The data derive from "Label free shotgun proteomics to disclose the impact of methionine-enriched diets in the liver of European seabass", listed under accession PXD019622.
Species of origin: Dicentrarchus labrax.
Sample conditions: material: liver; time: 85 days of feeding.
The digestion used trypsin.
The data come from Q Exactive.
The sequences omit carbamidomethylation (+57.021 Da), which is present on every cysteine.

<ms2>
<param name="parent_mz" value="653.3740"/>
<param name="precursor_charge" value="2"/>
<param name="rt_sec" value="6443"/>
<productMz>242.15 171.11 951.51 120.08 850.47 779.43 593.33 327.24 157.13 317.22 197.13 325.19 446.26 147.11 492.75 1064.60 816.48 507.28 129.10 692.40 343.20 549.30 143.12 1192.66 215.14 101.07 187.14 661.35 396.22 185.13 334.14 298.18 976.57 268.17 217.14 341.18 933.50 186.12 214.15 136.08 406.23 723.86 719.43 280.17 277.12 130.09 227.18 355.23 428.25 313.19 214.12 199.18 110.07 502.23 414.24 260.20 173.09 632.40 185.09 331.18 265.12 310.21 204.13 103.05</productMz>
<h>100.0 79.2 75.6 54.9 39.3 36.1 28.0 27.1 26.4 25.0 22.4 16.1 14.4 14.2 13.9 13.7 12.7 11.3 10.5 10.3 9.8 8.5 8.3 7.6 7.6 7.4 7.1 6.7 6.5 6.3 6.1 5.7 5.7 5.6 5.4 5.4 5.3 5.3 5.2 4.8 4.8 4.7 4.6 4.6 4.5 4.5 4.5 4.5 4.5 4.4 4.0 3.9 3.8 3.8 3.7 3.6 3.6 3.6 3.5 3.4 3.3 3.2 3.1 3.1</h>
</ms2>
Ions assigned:
- 147.11: y1+ +K
- 260.20: y2+ +L
- 317.22: y3+ +G
- 446.26: y4+ +E
- 593.33: y5+ +F
- 692.40: y6+ +V
- 779.43: y7+ +S
- 850.47: y8+ +A
- 951.51: y9+ +T
- 1064.60: y10+ +I
- 1192.66: y12+ +GA
- 171.11: b2+ +LG
- 242.15: b3+ +A
- 355.23: b4+ +I
- 129.10: y1-H2O+
- 130.09: y1-NH3+
- 428.25: y4-H2O+
- 933.50: y9-H2O+
- 143.12: a2+
- 214.15: a3+
- 327.24: a4+
- 157.13: internal-AI-CO
- 173.09: internal-TA
- 185.13: internal-AI
- 187.14: internal-IT-CO
- 197.13: internal-IT-H2O
- 215.14: internal-IT
- 277.12: internal-FE
- 334.14: internal-FEG
- 343.20: internal-GAIT
- 120.08: Imm-F
Best match: LGAITASVFEGLK
Reliability: 99%
PTMs: none
Theoretical neutral mass: 1304.7340 Da
Explained intensity: 78%
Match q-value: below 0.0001
Taxon: Dicentrarchus labrax
Observed mass: 1304.733 Da
Stretches of unproven order: none